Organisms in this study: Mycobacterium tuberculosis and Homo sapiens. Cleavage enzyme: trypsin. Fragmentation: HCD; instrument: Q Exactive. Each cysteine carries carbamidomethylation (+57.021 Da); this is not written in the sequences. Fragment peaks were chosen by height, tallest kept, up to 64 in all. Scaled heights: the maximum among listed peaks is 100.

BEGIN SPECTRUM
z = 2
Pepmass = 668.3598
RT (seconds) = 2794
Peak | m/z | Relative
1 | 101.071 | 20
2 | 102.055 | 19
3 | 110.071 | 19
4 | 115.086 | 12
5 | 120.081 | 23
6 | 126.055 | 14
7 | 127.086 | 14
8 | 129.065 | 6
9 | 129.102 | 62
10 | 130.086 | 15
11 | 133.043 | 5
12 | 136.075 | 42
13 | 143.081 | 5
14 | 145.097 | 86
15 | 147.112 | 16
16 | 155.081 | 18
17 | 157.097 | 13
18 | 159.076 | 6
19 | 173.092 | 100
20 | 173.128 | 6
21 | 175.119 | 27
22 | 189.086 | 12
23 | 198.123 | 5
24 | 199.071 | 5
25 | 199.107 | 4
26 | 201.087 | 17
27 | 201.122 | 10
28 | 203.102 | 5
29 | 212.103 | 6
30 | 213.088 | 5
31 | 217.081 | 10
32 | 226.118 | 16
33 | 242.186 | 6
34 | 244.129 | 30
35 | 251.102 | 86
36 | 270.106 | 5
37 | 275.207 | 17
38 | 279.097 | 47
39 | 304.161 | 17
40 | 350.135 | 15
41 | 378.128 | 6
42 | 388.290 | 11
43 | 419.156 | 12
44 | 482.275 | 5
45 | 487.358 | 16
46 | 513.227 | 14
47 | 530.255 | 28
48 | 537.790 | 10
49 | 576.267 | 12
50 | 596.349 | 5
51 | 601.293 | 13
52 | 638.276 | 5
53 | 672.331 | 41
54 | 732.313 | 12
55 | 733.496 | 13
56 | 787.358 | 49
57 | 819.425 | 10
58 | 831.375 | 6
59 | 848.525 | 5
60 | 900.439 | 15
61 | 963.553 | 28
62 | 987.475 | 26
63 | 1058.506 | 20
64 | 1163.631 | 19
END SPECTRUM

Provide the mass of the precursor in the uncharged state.
Subtract 1.00728 from the m/z and multiply the result by 2: 1334.705 Da.

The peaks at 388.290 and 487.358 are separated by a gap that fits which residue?
The separation is 99.068, consistent with valine (V) at residue mass 99.068.

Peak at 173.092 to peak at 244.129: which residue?
The gap equals 71.037 and corresponds to alanine (A), which has a residue mass of 71.037.

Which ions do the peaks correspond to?
147.112 [y1 +K], 275.207 [y2 +K], 388.290 [y3 +L], 487.358 [y4 +V], 733.496 [y6 +FV], 848.525 [y7 +D], 963.553 [y8 +N(deam)], 482.275 [y8^2], 1163.631 [y10 +AE], 173.092 [b2 +TA], 244.129 [b3 +A], 129.102 [y1-H2O], 130.086 [y1-NH3], 537.790 [y9-H2O^2], 155.081 [b2-H2O], 226.118 [b3-H2O], 145.097 [a2], 378.128 [internal N(deam)DF], 102.055 [imm. E], 120.081 [imm. F]

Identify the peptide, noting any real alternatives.
1) TAAEN(deam)DFVVLKK (prob. 99%)

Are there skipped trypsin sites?
Number missed: 1, directly after K11.

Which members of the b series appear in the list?
b2 and b3.

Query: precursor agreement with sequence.
Calculated m/z: 668.3614; error: -2.3 ppm.